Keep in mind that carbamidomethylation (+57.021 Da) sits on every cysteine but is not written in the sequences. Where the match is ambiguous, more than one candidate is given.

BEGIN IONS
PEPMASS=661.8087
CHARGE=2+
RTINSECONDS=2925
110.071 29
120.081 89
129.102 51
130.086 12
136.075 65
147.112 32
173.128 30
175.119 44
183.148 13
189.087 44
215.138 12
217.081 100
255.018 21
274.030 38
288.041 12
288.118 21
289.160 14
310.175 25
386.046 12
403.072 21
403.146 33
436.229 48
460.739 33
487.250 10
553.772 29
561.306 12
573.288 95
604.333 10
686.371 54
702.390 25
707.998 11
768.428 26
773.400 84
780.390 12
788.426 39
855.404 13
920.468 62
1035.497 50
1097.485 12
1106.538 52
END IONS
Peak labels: immonium H 110.071 | immonium F 120.081 | y1 175.119 | a2 189.087 | b2 217.081 | b3 288.118 | y2 289.160 | b4 403.146 | y3 436.229 | y7²⁺ 460.739 | y9²⁺ 553.772 | y4 573.288 | y5 686.371 | y6 773.400 | y7 920.468 | y8 1035.497 | y9 1106.538
Top candidate: SEADFSIHFNR, confident
Modifications: none
Chemical formula: C58H83N17O19
Mass error: -1.7 ppm
Bonds covered: 9 of 10
Observed mass: 1321.603 Da

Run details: Sample: Homo sapiens. Method used for fragmentation: HCD.